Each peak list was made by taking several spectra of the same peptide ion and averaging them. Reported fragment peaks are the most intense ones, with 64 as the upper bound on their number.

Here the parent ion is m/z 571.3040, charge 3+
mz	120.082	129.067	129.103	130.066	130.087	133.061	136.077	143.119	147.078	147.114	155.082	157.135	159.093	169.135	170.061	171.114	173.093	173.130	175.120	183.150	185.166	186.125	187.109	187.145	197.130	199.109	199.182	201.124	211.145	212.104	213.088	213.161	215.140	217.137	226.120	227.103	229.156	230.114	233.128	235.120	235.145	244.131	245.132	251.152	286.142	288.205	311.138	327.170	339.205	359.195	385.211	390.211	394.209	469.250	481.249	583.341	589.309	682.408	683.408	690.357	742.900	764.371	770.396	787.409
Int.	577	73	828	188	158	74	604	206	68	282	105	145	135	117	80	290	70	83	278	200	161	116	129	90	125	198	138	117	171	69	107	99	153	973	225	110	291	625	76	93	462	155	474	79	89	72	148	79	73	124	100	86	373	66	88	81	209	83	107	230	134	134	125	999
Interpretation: EAQVAELAIPTAQSQR (90%)
Modifications: none
Elemental formula: C72H122N22O26
Bonds covered: 5 of 15
Ion assignments: {"y_1": 175.120, "y_3": 390.211, "y_5": 589.309, "y_6": 690.357, "y_7": 787.409, "y_7(2+)": 394.209, "b_3-18": 311.138, "a_2": 173.093, "internal AELA": 385.211}

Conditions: The analysed material came from Escherichia coli. Fragment ions were generated by HCD.